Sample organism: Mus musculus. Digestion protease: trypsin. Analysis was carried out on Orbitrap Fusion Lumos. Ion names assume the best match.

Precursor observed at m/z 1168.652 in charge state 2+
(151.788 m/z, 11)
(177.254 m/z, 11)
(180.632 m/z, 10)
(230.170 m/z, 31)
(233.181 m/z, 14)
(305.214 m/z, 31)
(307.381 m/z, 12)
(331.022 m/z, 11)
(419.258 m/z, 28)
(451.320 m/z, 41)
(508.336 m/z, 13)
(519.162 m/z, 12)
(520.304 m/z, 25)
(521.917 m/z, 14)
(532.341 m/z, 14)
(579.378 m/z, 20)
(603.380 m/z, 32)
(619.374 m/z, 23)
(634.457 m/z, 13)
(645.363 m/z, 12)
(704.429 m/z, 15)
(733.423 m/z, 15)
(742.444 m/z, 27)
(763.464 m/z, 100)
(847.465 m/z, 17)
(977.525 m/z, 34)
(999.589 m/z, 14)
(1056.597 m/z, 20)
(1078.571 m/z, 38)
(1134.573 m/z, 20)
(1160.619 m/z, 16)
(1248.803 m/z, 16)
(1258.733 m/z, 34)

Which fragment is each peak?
[(305.214, "whole tag"), (419.258, "b1"), (451.320, "y1"), (532.341, "b2"), (603.380, "b3"), (704.429, "b4"), (763.464, "y5"), (977.525, "b7"), (1078.571, "b8"), (1258.733, "y10")]

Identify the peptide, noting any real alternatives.
1) (tmtpro)-NLATSADTPPSTIPGTGK(tmtpro), probability 99%

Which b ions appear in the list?
b1, b2, b3, b4, b7 and b8.

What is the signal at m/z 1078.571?
The ion b8 accounts for m/z 1078.571: the first 8 residues (NLATSADT), charge 1+.

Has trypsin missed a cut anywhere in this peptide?
No site was missed.